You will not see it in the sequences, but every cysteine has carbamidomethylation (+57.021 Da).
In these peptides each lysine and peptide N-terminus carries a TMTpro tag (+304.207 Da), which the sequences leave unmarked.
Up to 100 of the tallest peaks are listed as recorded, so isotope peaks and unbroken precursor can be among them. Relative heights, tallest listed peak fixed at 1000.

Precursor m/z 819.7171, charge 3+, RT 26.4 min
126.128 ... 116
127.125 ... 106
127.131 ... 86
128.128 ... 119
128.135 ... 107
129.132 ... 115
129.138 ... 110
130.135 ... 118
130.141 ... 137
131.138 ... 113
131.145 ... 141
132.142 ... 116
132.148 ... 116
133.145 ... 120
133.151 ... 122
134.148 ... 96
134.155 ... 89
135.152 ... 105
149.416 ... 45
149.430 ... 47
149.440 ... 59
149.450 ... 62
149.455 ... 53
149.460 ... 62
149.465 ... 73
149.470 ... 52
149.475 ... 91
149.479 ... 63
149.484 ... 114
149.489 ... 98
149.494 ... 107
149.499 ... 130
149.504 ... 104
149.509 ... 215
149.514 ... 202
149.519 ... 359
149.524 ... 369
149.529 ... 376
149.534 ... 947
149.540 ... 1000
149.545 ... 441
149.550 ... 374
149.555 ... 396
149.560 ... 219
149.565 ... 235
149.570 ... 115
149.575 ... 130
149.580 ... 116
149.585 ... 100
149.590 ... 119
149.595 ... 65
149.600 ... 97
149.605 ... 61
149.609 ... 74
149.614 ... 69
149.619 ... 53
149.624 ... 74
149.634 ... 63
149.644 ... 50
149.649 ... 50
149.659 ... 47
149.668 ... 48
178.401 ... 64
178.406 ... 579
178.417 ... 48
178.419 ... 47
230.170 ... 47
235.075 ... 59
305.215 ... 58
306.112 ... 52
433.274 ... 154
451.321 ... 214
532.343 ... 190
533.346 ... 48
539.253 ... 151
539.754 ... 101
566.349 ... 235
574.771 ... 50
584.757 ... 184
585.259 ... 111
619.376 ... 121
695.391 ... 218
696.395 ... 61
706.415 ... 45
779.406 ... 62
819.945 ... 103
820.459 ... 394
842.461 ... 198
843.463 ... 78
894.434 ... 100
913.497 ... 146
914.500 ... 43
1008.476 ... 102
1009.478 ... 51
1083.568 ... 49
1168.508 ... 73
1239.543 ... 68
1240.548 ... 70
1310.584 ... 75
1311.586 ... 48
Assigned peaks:
566.349 y2
695.391 y3
451.321 y1
842.461 y4
532.343 b2
433.274 b1
913.497 y5
131.145 reporter
130.141 reporter
133.151 reporter
619.376 b3
133.145 reporter
128.128 reporter
130.135 reporter
126.128 reporter
132.148 reporter
132.142 reporter
129.132 reporter
131.138 reporter
129.138 reporter
128.135 reporter
127.125 reporter
135.152 reporter
1008.476 b6
894.434 b5
134.148 reporter
134.155 reporter
127.131 reporter
843.463 y4+i
1310.584 b9
1168.508 b7
1240.548 b8+i
1239.543 b8
779.406 b4
696.395 y3+i
305.215 cleaved tag
1009.478 b6+i
1083.568 y7-64
533.346 b2+i
1311.586 b9+i
914.500 y5+i
Best match: QVSCDNCAASM[Oxidation]AFEDK [99%]
Modifications: oxidation on M11 | Elemental formula: C88[13C]14H163N23[15N]4O36S3 | Error: +1.1 ppm | Explained intensity: 32% | Cleavages seen: 14 of 15 | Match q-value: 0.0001 | Protein: TNF receptor-associated factor 6 (TRAF6, Q9Y4K3) | Position in protein: 186-201 | Stretches of unproven order: S10-M11

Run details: Organism: Homo sapiens. Enzyme: trypsin. Acquisition details: instrument Orbitrap Fusion Lumos, fragmentation HCD.